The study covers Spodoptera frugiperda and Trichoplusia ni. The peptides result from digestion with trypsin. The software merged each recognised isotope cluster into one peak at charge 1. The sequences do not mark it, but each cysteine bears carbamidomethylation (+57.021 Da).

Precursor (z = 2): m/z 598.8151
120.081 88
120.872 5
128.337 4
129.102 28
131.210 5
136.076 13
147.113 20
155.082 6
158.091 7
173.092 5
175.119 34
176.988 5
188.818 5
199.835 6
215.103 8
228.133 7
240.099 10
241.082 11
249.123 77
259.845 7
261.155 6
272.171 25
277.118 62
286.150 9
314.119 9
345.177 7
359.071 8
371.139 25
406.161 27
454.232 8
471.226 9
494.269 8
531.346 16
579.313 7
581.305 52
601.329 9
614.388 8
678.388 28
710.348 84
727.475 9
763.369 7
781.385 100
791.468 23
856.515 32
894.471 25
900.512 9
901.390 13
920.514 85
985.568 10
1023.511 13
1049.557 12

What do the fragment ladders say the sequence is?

The precursor ion (m/z 598.8151, charge 2+) has a neutral mass of 1195.616 Da.

y ions in order from the C-terminus, measured from water plus a proton (19.018):
y1 147.113: +128.095 = K
y? 531.346: +384.233 = a gap, not read here
y? 678.388: +147.042 = M(+15.99)
y? 791.468: +113.080 = L/I
y? 920.514: +129.046 = E
y? 1049.557: +129.043 = E
From the final y ion to the whole peptide (MH+): 147.07 = F

The b series is read from the N-terminus and starts from a proton (1.007):
b2 277.118: +276.111 = maybe E + F; order not shown
b3 406.161: +129.043 = E

From these steps alone: FEELM(+15.99)<gap 384.233>K. Any L could be I.

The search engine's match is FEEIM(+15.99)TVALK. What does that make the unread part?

The gap of 384.233 is TVAL, calculated 384.237.
Total: 1195.616 Da calculated, 1195.616 Da from the precursor.

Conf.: 99%
Identified fragments: immonium F 120.08; y1-H2O 129.10; y1 147.11; a2 249.12; b2 277.12; b3 406.16; y5 531.35; y6-CH4SO 614.39; y6 678.39; y7-CH4SO 727.48; y7 791.47; y8-CH4SO 856.52; y8 920.51; y9 1049.56